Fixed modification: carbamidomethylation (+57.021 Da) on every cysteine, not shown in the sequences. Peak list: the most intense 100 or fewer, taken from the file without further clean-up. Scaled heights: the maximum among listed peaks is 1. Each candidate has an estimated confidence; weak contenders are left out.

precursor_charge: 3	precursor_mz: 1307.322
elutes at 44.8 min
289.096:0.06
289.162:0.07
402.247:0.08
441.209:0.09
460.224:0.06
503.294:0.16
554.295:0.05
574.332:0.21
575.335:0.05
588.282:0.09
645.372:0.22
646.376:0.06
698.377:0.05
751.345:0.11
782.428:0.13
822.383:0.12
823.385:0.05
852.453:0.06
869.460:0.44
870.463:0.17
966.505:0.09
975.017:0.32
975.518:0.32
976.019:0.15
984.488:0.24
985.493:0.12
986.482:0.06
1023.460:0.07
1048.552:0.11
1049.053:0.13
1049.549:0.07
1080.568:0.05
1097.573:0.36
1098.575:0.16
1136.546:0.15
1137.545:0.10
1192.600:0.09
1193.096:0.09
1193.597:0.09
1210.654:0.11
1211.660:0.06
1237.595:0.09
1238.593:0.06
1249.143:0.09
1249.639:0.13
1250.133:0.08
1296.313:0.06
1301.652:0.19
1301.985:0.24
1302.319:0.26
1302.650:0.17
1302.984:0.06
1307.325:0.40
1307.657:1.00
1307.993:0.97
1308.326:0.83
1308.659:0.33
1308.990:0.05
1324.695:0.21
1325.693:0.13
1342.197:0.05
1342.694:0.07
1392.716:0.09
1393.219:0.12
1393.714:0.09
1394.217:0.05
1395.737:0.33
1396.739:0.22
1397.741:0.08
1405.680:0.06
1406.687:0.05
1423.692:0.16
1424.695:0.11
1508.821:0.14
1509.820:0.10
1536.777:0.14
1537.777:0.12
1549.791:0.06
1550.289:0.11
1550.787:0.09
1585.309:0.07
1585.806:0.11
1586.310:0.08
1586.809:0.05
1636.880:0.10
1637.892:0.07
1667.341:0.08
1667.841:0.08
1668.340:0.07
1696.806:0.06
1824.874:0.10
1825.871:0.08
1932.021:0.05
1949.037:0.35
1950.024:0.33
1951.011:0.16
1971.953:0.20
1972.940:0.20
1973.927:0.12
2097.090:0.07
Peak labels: 289.096 [internal CQ], 289.162 [y(2)], 402.247 [y(3)], 441.209 [internal PSQQ], 460.224 [b(4)], 503.294 [y(4)], 554.295 [internal PSQQI], 574.332 [y(5)], 575.335 [y(5) isotope], 588.282 [b(5)], 645.372 [y(6)], 646.376 [y(6) isotope], 698.377 [y(13)++], 751.345 [b(6)], 782.428 [y(7)], 822.383 [b(7)], 823.385 [b(7) isotope], 869.460 [y(8)], 870.463 [y(8) isotope], 966.505 [y(18)-NH3++], 975.017 [y(18)++], 975.518 [y(18)++ isotope], 976.019 [y(18)++ 2nd isotope], 984.488 [y(9)], 985.493 [y(9) isotope], 986.482 [b(17)++], 1023.460 [b(9)], 1048.552 [y(19)++], 1049.053 [y(19)++ isotope], 1049.549 [y(19)++ 2nd isotope], 1097.573 [y(10)], 1098.575 [y(10) isotope], 1136.546 [b(10)], 1137.545 [b(10) isotope], 1192.600 [y(21)++], 1193.096 [y(21)++ isotope], 1193.597 [y(21)++ 2nd isotope], 1210.654 [y(11)], 1211.660 [y(11) isotope], 1237.595 [b(11)], 1238.593 [b(11) isotope], 1249.143 [y(22)++], 1249.639 [y(22)++ isotope], 1250.133 [y(22)++ 2nd isotope], 1301.652 [p-NH3+++], 1301.985 [p-NH3+++ isotope], 1302.319 [p-NH3+++ 2nd isotope], 1302.650 [p-NH3+++ 3rd isotope], 1307.325 [p+++], 1307.657 [p+++ isotope], 1307.993 [p+++ 2nd isotope], 1308.326 [p+++ 3rd isotope], 1324.695 [y(12)], 1325.693 [y(12) isotope], 1342.197 [y(24)++], 1342.694 [y(24)++ isotope], 1392.716 [y(25)++], 1393.219 [y(25)++ isotope], 1393.714 [y(25)++ 2nd isotope], 1394.217 [y(25)++ 3rd isotope], 1395.737 [y(13)], 1396.739 [y(13) isotope], 1397.741 [y(13) 2nd isotope], 1405.680 [b(13)-H2O], 1406.687 [b(13)-H2O isotope], 1423.692 [b(13)], 1424.695 [b(13) isotope], 1508.821 [y(14)], 1509.820 [y(14) isotope], 1536.777 [b(14)], 1537.777 [b(14) isotope], 1549.791 [y(28)++], 1550.289 [y(28)++ isotope], 1550.787 [y(28)++ 2nd isotope], 1585.309 [y(29)++], 1585.806 [y(29)++ isotope], 1586.310 [y(29)++ 2nd isotope], 1586.809 [y(29)++ 3rd isotope], 1636.880 [y(15)], 1637.892 [y(15) isotope], 1696.806 [b(15)], 1824.874 [b(16)], 1825.871 [b(16) isotope], 1949.037 [y(18)], 1950.024 [y(18) isotope], 1951.011 [y(18) 2nd isotope], 1971.953 [b(17)], 1972.940 [b(17) isotope]
Top candidate: KEMAQYASNITSVLCQFPSQQIANILDSHAATLNR
How sure: 0.99
Other possibilities: n/a
Mods: only the fixed ones
Intensity explained: 93%
Backbone bonds with an ion: 26 of 34
From protein: Acetyl-CoA carboxylase 1 (ACACA, Q13085)
Organism: Homo sapiens
Observed mass: 3918.944 Da

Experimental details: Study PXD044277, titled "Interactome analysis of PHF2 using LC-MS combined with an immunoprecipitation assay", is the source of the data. The sample comes from Homo sapiens. Recorded for this sample: strain: HepG2; material: cells; genotype: overexpression of Flag/SBP-tagged PHF2; extract: streptavidin affinity pull-down; treatment: bait: Flag/SBP-PHF2. The protease here was trypsin. Fragmentation by HCD; spectra measured on Q Exactive.